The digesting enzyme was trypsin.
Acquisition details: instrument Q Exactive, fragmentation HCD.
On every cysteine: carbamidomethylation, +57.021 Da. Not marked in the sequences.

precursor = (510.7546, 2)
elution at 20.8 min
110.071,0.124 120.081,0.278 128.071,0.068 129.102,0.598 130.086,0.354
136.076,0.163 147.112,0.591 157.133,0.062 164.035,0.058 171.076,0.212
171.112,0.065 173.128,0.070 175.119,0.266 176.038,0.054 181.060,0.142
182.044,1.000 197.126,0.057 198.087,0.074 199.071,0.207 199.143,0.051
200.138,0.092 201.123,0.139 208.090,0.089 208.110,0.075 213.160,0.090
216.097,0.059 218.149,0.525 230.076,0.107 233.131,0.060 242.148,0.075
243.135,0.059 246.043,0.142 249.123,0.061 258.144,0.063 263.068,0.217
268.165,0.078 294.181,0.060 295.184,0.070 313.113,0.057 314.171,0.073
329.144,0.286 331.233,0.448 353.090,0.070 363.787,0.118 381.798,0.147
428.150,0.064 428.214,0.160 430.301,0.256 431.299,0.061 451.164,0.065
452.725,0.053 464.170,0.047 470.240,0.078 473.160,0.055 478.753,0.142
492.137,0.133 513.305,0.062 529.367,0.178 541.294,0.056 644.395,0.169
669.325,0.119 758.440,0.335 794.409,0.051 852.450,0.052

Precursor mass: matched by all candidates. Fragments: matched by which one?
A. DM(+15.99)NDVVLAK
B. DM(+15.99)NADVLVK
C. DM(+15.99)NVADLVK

A, namely DM(+15.99)NDVVLAK.

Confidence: confident
Marked peaks:
* 129.102 = y1-H2O
* 130.086 = y1-NH3
* 147.112 = y1
* 199.071 = b2-CH4SO
* 200.138 = y2-H2O
* 201.123 = y2-NH3
* 218.149 = y2
* 263.068 = b2
* 313.113 = b3-CH4SO
* 314.171 = int DVV
* 329.144 = int NDV
* 331.233 = y3
* 428.214 = int NDVV
* 430.301 = y4
* 478.753 = prec-CH4SO^2
* 492.137 = b4
* 529.367 = y5
* 644.395 = y6
* 758.440 = y7